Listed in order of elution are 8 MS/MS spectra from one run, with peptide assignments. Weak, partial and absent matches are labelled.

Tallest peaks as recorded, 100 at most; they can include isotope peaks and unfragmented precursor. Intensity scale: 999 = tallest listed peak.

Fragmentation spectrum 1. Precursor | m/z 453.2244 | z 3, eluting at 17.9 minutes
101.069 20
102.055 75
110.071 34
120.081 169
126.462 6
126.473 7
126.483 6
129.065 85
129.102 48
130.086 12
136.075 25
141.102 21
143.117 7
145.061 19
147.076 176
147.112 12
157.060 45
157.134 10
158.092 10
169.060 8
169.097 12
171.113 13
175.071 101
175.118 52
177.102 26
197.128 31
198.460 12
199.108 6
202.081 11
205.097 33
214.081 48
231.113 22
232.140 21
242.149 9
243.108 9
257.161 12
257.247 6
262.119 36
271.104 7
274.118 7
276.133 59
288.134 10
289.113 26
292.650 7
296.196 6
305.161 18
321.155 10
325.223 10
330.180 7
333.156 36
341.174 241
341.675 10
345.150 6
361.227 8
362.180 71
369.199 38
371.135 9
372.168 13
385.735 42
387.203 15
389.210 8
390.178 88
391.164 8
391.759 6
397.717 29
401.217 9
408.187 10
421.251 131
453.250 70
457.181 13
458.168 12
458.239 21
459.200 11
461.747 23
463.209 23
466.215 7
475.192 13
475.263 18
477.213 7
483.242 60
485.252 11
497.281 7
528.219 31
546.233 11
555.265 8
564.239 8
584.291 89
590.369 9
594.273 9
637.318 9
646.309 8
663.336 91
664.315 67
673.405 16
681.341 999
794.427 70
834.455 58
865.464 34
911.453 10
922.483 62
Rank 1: SSGGFGAIPTNHGR
Confidence: 99%
Not ruled out: none in contention
PTMs: none
Calculated mass: 1356.6535 Da
Cleavages seen: 11 of 13
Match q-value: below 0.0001
Neutral mass: 1356.651 Da
Assignments: 175.118 is y1 | 232.140 is y2 | 369.199 is y3 | 483.242 is y4 | 584.291 is y5 | 292.650 is y5^2 | 681.341 is y6 | 341.174 is y6^2 | 794.427 is y7 | 397.717 is y7^2 | 865.464 is y8 | 922.483 is y9 | 461.747 is y9^2 | 175.071 is b2 | 289.113 is b4 | 564.239 is b7 | 158.092 is y1-NH3 | 466.215 is y4-NH3 | 663.336 is y6-H2O | 664.315 is y6-NH3 | 157.060 is b2-H2O | 214.081 is b3-H2O | 271.104 is b4-H2O | 475.192 is b6-H2O | 546.233 is b7-H2O | 147.076 is a2 | 129.065 is internal GA | 145.061 is internal SG | 171.113 is internal PT-CO | 177.102 is internal GF-CO | 199.108 is internal PT | 202.081 is internal SGG | 205.097 is internal GF | 242.149 is internal GAI | 262.119 is internal GGF | 276.133 is internal FGA | 333.156 is internal GFGA | 110.071 is imm(H) | 120.081 is imm(F) | 341.675 is y6^2+i

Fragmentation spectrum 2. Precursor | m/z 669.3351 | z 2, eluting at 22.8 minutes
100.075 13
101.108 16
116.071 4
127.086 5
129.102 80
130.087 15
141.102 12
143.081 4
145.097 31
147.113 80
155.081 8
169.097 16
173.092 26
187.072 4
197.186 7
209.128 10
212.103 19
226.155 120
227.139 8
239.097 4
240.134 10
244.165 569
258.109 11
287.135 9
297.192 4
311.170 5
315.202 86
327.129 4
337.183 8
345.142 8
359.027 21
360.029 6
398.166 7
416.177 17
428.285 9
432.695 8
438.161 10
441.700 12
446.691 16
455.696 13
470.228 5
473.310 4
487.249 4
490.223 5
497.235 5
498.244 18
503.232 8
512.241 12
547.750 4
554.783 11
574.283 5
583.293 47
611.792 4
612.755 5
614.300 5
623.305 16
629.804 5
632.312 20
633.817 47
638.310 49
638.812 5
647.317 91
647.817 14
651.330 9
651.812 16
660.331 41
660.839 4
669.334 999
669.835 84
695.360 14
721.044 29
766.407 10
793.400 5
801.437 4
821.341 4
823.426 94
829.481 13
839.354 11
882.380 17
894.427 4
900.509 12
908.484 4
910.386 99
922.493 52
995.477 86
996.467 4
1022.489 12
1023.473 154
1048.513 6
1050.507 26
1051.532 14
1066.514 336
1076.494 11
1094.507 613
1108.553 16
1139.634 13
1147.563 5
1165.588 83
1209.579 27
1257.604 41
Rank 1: no reliable match
Neutral mass: 1336.656 Da

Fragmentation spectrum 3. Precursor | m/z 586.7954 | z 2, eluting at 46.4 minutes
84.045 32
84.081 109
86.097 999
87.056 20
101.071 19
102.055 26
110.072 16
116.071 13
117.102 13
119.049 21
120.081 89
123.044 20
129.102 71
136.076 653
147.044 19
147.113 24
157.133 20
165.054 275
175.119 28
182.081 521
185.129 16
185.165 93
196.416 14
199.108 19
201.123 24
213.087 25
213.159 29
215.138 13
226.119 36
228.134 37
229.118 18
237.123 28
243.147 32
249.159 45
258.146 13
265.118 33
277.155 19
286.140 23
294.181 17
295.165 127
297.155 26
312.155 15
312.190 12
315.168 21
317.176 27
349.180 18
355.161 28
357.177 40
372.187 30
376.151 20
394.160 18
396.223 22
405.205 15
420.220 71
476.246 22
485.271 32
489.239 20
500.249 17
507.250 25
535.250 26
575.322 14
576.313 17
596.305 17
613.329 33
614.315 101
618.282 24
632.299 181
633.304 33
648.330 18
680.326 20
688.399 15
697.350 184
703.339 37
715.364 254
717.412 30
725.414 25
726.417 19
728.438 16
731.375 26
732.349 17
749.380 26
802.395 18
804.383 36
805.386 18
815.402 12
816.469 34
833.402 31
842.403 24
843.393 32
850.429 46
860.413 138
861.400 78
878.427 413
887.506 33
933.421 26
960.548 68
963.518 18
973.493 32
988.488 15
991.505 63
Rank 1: KNELETYIY
Confidence: 99%
Not ruled out: none in contention
PTMs: none
Calculated mass: 1171.5761 Da
Cleavages seen: 7 of 8
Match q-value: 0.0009
Neutral mass: 1171.576 Da
Assignments: 182.081 is y1 | 295.165 is y2 | 243.147 is b2 | 372.187 is b3 | 485.271 is b4 | 614.315 is b5 | 715.364 is b6 | 878.427 is b7 | 991.505 is b8 | 277.155 is y2-H2O | 226.119 is b2-NH3 | 355.161 is b3-NH3 | 596.305 is b5-H2O | 697.350 is b6-H2O | 349.180 is b6-H2O^2 | 860.413 is b7-H2O | 861.400 is b7-NH3 | 973.493 is b8-H2O | 850.429 is a7 | 963.518 is a8 | 237.123 is internal TY-CO | 265.118 is internal TY | 357.177 is internal NEL | 376.151 is internal ETY-H2O | 394.160 is internal ETY | 84.045 is imm(E-H2O) | 84.081 is imm(K-NH3) | 86.097 is imm(L/I) | 87.056 is imm(N) | 102.055 is imm(E) | 136.076 is imm(Y)

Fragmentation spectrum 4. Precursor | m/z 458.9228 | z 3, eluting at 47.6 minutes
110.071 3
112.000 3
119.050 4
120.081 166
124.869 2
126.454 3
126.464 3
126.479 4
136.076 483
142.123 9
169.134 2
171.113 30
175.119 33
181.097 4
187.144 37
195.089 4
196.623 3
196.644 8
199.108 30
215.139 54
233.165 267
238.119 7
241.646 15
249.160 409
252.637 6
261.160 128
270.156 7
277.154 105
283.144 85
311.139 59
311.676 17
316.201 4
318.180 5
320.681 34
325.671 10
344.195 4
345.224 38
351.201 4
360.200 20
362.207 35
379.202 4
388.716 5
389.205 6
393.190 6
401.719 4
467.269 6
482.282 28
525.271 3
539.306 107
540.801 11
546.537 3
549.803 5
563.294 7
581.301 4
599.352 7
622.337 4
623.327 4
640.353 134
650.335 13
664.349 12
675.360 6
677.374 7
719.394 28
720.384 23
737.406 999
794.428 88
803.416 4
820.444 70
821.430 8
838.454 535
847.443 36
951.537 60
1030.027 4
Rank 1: LYFITPTGHGLR
Confidence: 99%
Not ruled out: none in contention
PTMs: none
Calculated mass: 1373.7456 Da
Cleavages seen: 9 of 11
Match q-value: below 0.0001
Neutral mass: 1373.747 Da
Assignments: 175.119 is y1 | 345.224 is y3 | 482.282 is y4 | 241.646 is y4^2 | 539.306 is y5 | 270.156 is y5^2 | 640.353 is y6 | 320.681 is y6^2 | 737.406 is y7 | 838.454 is y8 | 951.537 is y9 | 549.803 is y10^2 | 277.154 is b2 | 622.337 is y6-H2O | 623.327 is y6-NH3 | 311.676 is y6-H2O^2 | 719.394 is y7-H2O | 720.384 is y7-NH3 | 360.200 is y7-H2O^2 | 820.444 is y8-H2O | 821.430 is y8-NH3 | 467.269 is y9-H2O^2 | 540.801 is y10-H2O^2 | 249.160 is a2 | 171.113 is internal GL | 181.097 is internal TP-H2O | 187.144 is internal IT-CO | 195.089 is internal GH | 199.108 is internal TP | 215.139 is internal IT | 233.165 is internal FI-CO | 261.160 is internal FI | 283.144 is internal YF-CO | 311.139 is internal YF | 344.195 is internal FIT-H2O | 362.207 is internal FIT | 393.190 is internal PTGH | 525.271 is internal YFIT | 563.294 is internal PTGHGL | 110.071 is imm(H) | 120.081 is imm(F) | 136.076 is imm(Y)

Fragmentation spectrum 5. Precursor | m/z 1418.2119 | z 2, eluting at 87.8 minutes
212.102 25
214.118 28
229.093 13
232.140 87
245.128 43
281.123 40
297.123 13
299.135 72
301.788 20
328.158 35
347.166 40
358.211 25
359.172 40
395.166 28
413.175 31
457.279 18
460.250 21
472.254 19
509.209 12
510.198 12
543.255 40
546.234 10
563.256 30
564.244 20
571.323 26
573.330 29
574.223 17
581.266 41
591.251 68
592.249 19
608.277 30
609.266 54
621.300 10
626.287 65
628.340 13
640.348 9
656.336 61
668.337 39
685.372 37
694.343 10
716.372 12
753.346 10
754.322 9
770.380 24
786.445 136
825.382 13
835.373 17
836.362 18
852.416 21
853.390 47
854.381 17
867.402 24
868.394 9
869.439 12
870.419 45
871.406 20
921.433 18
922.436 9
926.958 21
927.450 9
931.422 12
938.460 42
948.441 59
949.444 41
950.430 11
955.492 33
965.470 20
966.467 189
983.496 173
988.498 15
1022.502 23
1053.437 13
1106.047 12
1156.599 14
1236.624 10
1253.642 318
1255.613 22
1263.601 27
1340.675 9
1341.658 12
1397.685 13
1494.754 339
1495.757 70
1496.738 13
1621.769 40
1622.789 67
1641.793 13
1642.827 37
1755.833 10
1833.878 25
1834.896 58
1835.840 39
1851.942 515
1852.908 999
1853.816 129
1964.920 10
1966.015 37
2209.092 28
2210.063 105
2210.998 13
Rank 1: VNNPSNPFIPNFPGSPPASDNVLLN[+0.9840]GR
Confidence: 99%
Not ruled out: none in contention
PTMs: deamidation on N25
Calculated mass: 2834.3988 Da
Cleavages seen: 18 of 26
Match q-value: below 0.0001
Neutral mass: 2834.409 Da
Assignments: 232.140 is y2 | 347.166 is y3 | 460.250 is y4 | 573.330 is y5 | 786.445 is y7 | 988.498 is y9 | 1156.599 is y11 | 1253.642 is y12 | 1340.675 is y13 | 1397.685 is y14 | 1494.754 is y15 | 1641.793 is y16 | 1755.833 is y17 | 1852.908 is y18 | 926.958 is y18^2 | 1966.015 is y19 | 214.118 is b2 | 328.158 is b3 | 626.287 is b6 | 870.419 is b8 | 983.496 is b9 | 1341.658 is b12 | 1236.624 is y12-NH3 | 869.439 is y17-H2O^2 | 1834.896 is y18-H2O | 608.277 is b6-H2O | 609.266 is b6-NH3 | 852.416 is b8-H2O | 853.390 is b8-NH3 | 965.470 is b9-H2O | 966.467 is b9-NH3 | 955.492 is a9 | 212.102 is internal NP | 229.093 is internal NN | 245.128 is internal PF | 281.123 is internal NPS-H2O | 299.135 is internal NPS | 358.211 is internal PFI | 359.172 is internal NPF | 413.175 is internal NNPS | 472.254 is internal NPFI | 543.255 is internal PSNPF | 656.336 is internal PSNPFI | 716.372 is internal PFIPNF | 1495.757 is y15+i

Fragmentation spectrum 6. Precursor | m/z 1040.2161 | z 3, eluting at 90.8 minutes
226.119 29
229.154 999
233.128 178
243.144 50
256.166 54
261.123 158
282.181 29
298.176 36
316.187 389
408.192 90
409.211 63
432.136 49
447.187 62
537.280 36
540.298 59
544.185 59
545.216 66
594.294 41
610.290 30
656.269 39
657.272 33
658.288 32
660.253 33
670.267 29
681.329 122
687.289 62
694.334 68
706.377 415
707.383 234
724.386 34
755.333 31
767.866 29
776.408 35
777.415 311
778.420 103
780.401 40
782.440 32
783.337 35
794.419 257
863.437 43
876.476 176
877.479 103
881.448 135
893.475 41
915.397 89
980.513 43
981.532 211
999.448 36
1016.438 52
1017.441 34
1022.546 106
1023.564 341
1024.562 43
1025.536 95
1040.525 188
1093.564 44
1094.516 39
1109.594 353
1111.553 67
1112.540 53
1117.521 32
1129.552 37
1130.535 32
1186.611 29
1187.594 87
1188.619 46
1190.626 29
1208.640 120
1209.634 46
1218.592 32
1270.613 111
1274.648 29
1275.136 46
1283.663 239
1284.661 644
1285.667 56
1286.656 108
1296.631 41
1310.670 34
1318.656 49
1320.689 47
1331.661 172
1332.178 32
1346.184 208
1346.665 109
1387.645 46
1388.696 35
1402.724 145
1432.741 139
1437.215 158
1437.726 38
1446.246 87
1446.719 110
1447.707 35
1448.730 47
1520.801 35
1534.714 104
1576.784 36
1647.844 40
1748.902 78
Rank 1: AALSDNDLDTINKPVTELVSGIQSHAISPL
Confidence: 90%
Not ruled out: none in contention
PTMs: none
Calculated mass: 3117.6194 Da
Cleavages seen: 13 of 29
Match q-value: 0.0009
Neutral mass: 3117.626 Da
Assignments: 229.154 is y2 | 316.187 is y3 | 724.386 is y7 | 1022.546 is y10 | 1109.594 is y11 | 1208.640 is y12 | 776.408 is y15^2 | 1388.696 is y26^2 | 256.166 is b3 | 687.289 is b7 | 915.397 is b9 | 1016.438 is b10 | 1129.552 is b11 | 298.176 is y3-H2O | 706.377 is y7-H2O | 1190.626 is y12-H2O | 1432.741 is y14-H2O | 670.267 is b7-NH3 | 783.337 is b8-NH3 | 1437.215 is b28-NH3^2 | 540.298 is internal PVTEL | 707.383 is y7-H2O+i | 1017.441 is b10+i | 1209.634 is y12+i | 1437.726 is b28-NH3^2+i

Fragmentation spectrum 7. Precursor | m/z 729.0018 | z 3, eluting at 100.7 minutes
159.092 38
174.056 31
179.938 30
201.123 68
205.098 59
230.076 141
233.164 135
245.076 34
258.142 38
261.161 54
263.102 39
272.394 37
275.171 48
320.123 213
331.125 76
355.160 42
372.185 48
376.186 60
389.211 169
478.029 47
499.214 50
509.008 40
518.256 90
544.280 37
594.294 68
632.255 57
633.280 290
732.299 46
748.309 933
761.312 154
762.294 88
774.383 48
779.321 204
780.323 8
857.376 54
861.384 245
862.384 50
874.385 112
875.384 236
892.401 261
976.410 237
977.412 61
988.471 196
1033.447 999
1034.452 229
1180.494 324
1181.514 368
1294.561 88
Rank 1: N[+0.9840]NTSVDFILFGDIDDENQK
Confidence: 60%
Not ruled out: NN[+0.9840]TSVDFILFGDIDDENQK (35%)
Too few site-determining ions to place the modification firmly.
Neutral mass: 2183.984 Da
Assignments under the best match: 275.171 is y2 | 389.211 is y3 | 518.256 is y4 | 633.280 is y5 | 748.309 is y6 | 861.384 is y7 | 976.410 is y8 | 1033.447 is y9 | 1180.494 is y10 | 230.076 is b2 | 331.125 is b3 | 632.255 is b6 | 779.321 is b7 | 892.401 is b8 | 258.142 is y2-NH3 | 372.185 is y3-NH3 | 499.214 is b5-H2O | 761.312 is b7-H2O | 762.294 is b7-NH3 | 874.385 is b8-H2O | 875.384 is b8-NH3 | 988.471 is b9-NH3 | 205.098 is internal FG | 233.164 is internal FI-CO | 245.076 is internal DE | 261.161 is internal FI | 263.102 is internal DF | 320.123 is internal FGD | 376.186 is internal DFI | 780.323 is b7+i | 862.384 is y7+i | 977.412 is y8+i | 1034.452 is y9+i

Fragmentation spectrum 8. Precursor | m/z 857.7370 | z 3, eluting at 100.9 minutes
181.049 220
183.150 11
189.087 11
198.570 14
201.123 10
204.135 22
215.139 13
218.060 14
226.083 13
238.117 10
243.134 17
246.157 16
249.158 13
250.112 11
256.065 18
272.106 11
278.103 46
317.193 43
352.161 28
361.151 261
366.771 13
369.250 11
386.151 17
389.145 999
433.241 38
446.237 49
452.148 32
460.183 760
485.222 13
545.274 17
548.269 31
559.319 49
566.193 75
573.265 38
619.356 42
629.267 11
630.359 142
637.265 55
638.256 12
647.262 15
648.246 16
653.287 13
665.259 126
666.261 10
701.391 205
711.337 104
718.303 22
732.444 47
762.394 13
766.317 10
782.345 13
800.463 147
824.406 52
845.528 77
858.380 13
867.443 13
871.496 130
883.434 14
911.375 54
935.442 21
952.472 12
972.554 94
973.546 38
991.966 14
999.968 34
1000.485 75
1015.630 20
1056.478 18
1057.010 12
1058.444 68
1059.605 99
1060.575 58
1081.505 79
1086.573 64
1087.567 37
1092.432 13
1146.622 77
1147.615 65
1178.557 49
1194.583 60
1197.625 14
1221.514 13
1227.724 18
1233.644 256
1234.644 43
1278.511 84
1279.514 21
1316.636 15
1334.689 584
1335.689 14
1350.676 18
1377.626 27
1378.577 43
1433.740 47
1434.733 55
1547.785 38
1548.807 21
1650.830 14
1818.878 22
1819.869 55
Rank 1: THDADLEEFYGVLEQLYDSGAAK
Confidence: 90%
Not ruled out: none in contention
PTMs: none
Calculated mass: 2570.1813 Da
Cleavages seen: 13 of 22
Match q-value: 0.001
Neutral mass: 2570.189 Da
Assignments: 433.241 is y5 | 548.269 is y6 | 711.337 is y7 | 824.406 is y8 | 952.472 is y9 | 1081.505 is y10 | 1194.583 is y11 | 1350.676 is y13 | 653.287 is b6 | 782.345 is b7 | 911.375 is b8 | 1058.444 is b9 | 1221.514 is b10 | 1278.511 is b11 | 201.123 is y2-NH3 | 935.442 is y9-NH3 | 1279.514 is b11+i

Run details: The sample was obtained from Sordaria macrospora. The sample: strain: R19027 (wild type); genotype: wild type; genome: PRJNA391581; material: mycelium; time: 7 days; medium: BMM liquid medium; method: trypsin digestion, pH 8. Digested with trypsin.